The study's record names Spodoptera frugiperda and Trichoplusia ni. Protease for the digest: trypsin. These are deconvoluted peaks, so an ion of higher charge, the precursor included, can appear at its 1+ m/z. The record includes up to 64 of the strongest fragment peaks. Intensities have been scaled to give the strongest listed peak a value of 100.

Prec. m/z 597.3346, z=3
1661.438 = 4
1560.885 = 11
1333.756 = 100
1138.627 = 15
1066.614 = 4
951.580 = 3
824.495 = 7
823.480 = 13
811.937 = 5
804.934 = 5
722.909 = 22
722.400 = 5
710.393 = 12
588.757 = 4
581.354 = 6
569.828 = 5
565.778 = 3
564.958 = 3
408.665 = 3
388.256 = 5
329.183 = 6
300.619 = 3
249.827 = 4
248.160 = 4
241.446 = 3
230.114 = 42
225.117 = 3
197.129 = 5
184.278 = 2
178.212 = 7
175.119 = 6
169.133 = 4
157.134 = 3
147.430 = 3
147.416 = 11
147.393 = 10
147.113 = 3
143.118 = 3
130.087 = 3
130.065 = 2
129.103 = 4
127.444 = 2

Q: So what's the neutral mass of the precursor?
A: The m/z less the proton mass (1.00728), all multiplied by 3, is 1788.982 Da.

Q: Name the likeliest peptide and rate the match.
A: TQVQPVADKIELGHVR
Confidence: 0.99
Competing matches: none

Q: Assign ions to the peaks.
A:
m/z 169.133: int PV-CO
m/z 175.119: y1
m/z 197.129: int PV
m/z 230.114: b2
m/z 329.183: b3
m/z 581.354: y5
m/z 710.393: y6
m/z 722.400: y13-H2O 2+
m/z 722.909: y13-NH3 2+
m/z 823.480: y7
m/z 951.580: y8
m/z 1066.614: y9
m/z 1333.756: y12
m/z 1560.885: y14

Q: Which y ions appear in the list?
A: y1, y5, y6, y7, y8, y9, y12 and y14.

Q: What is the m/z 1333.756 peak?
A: For m/z 1333.756, the assignment is y12: the last 12 residues (PVADKIELGHVR), charge 1+.